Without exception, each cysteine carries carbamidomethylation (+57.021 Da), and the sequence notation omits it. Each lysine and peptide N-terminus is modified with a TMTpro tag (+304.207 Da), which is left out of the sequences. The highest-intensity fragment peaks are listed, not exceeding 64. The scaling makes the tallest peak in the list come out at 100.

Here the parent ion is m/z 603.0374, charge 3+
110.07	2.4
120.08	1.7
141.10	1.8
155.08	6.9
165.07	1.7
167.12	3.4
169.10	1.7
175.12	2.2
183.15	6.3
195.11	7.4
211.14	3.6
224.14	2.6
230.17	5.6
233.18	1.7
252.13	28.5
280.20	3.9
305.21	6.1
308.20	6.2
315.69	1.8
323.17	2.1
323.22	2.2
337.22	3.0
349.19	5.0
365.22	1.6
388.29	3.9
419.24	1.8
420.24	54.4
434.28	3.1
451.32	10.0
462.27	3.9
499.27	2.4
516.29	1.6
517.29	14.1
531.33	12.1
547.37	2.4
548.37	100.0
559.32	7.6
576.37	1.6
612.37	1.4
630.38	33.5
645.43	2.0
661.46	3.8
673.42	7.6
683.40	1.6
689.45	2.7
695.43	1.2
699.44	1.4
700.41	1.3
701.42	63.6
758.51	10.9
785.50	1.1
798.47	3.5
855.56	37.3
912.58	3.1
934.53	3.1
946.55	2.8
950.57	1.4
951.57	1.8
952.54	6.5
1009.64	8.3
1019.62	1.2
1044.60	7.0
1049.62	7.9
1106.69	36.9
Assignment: DPIAPPGPPIPK - 99%
Modified residues: only the fixed ones; Calculated mass: 1806.0901 Da; Share of listed intensity explained: 85%; Cleavages seen: 11 of 11; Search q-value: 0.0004; Order taken from the database: none
Annotation: 548.37 (y2), 701.42 (b4), 420.24 (b1), 855.56 (y5), 1106.69 (y8), 630.38 (b3), 252.13 (internal PPG), 517.29 (b2), 758.51 (y4), 451.32 (y1), 1009.64 (y7), 559.32 (internal PPGPPI), 673.42 (a4), 195.11 (internal PP), 155.08 (internal PG), 952.54 (b7), 183.15 (internal PI-CO), 308.20 (internal PPI), 305.21 (whole tag), 349.19 (internal PPGP), 462.27 (internal PGPPI), 661.46 (y3), 211.14 (internal PI), 798.47 (b5), 167.12 (internal PP-CO), 934.53 (b7-H2O), 912.58 (y6), 323.17 (internal APPG), 141.10 (internal AP-CO), 169.10 (internal AP), 365.22 (internal GPPI), 683.40 (b4-H2O), 612.37 (b3-H2O)

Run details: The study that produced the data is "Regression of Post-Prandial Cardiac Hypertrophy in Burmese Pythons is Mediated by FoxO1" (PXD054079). Sample species: Python bivittatus. The sample: material: heart ventricle tissue; mixed: pooled feeding timepoints (TMT multiplex). The digesting enzyme was trypsin. Which instrument? Q Exactive HF-X. Fragment m/z values are singly charged equivalents where a charge could be assigned, and as recorded otherwise.